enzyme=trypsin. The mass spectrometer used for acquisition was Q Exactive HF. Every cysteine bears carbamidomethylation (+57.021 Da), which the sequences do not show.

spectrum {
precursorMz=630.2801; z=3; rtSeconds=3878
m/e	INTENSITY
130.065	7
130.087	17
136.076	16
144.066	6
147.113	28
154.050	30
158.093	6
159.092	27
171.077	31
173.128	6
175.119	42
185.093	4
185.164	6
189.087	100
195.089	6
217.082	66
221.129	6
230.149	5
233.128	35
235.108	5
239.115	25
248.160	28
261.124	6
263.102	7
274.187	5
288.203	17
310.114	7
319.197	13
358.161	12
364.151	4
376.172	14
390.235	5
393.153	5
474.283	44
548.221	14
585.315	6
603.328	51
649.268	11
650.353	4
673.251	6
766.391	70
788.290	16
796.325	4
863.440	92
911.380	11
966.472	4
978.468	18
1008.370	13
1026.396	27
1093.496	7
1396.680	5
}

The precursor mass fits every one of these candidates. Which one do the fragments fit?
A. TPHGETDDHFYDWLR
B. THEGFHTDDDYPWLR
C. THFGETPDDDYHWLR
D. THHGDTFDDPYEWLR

THHGDTFDDPYEWLR, labeled D.

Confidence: 99%
Interpreted peaks: y6 (863.44); y5 (766.39); y4 (603.33); y3 (474.28); y1 (175.12); int. PY-CO (233.13); b9 (1026.40); imm(W) (159.09); b2 (239.12); y7 (978.47); y2 (288.20); imm(Y) (136.08); b3 (376.17); b5 (548.22); b9-H2O (1008.37); b3-H2O (358.16); b6 (649.27); int. FD (263.10); int. HGD (310.11); y8 (1093.50); int. PY (261.12); int. HG (195.09); y1-NH3 (158.09); y4-H2O (585.32); int. FD-CO (235.11)
Looks chimeric with: SEFDWTRPMSPYAATK, charge 3, m/z 629.63; its peaks: y1 (147.11); b2 (217.08); y2 (248.16); y3 (319.20); b3 (364.15); y4 (390.24); y6 (650.35)